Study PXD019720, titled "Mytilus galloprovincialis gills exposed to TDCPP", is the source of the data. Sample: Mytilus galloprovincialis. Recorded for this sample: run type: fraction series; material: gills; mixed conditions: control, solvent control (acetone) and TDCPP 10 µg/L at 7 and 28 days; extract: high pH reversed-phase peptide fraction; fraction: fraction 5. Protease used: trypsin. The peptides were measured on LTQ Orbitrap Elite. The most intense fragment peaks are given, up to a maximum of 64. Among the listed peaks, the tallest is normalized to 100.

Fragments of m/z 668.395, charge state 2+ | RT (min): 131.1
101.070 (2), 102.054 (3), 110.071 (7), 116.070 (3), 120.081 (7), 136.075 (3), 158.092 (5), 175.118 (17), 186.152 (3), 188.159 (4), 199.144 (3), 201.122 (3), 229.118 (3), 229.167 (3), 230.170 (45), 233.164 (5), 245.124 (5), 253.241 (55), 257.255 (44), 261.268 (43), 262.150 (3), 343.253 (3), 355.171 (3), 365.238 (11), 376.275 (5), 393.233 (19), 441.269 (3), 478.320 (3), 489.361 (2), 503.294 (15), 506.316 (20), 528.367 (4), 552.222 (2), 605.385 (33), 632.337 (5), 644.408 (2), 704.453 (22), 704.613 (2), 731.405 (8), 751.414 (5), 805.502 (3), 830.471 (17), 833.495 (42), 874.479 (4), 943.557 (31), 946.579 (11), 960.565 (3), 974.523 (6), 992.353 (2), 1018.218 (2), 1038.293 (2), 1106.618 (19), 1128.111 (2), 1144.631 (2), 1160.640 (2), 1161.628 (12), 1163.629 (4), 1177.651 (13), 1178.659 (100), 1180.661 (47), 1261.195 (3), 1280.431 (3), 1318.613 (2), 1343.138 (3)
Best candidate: (tmt)-YLVVELQSR
Certainty: 99%
Mods: a TMT 6/10/11-plex tag on the N-terminus; Calculated mass: 1334.7761 Da; Explained intensity: 43%; Cleavages seen: 8 of 8; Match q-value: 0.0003; Order taken from the database: none
Peaks accounted for:
immonium Q 101.070
immonium E 102.054
immonium Y 136.075
y1-NH3 158.092
y1 175.118
tag ion 230.170
y2-NH3 245.124
y2 262.150
a1 365.238
b1 393.233
internal-LVVE 441.269
a2 478.320
y4 503.294
b2 506.316
b3 605.385
y5 632.337
b4 704.453
y6 731.405
a5 805.502
y7 830.471
b5 833.495
y8 943.557
b6 946.579